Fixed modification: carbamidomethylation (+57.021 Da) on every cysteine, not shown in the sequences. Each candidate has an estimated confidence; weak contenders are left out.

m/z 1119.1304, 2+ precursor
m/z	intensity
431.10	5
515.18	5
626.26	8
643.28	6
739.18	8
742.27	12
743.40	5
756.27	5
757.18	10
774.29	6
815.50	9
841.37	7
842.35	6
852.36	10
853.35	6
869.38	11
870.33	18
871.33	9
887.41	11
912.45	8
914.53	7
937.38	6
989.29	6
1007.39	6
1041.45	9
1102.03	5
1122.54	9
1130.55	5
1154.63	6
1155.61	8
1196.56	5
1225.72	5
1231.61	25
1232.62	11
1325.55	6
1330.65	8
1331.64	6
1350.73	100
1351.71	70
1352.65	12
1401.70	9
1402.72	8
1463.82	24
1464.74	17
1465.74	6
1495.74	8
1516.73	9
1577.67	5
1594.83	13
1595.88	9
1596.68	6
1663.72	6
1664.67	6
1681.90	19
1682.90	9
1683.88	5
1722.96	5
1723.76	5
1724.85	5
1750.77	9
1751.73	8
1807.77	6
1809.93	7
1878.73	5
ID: LSNLQSMLPVLEAVVQTGKPL
Confidence in the match: confident, 99%
Modifications: none
Chemical formula: C100H173N25O30S
Precursor error: -1.7 ppm
Neutral mass: 2236.246 Da
Residues whose order the peaks leave open: L1-L4, S6-M7, P9-V10, A13-V14, V15-Q16, T17-L21
Labelled peaks: 515.18 is y(5), 742.27 is y(7), 743.40 is y(7) 13C, 756.27 is b(7)-H2O, 757.18 is b(7)-NH3, 774.29 is b(7), 869.38 is b(8)-H2O, 870.33 is b(8)-NH3, 871.33 is b(8)-NH3 13C, 887.41 is b(8), 912.45 is y(9), 1041.45 is y(10), 1154.63 is y(11), 1196.56 is b(11), 1325.55 is b(12), 1350.73 is y(13), 1351.71 is y(13) 13C, 1463.82 is y(14), 1464.74 is y(14) 13C, 1495.74 is b(14), 1594.83 is y(15) or b(15), 1681.90 is y(16), 1682.90 is y(16) 13C, 1722.96 is b(16), 1723.76 is b(16) 13C, 1809.93 is y(17)

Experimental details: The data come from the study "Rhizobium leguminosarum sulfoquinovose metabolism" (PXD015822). Sampled organism(s): Rhizobium cf. leguminosarum. The sample: material: whole cell lysate; treatment: sulfoquinovose. Digested with trypsin. Run on LTQ Orbitrap Elite, fragmented with CID. Fragment m/z values are accurate only to about 0.5.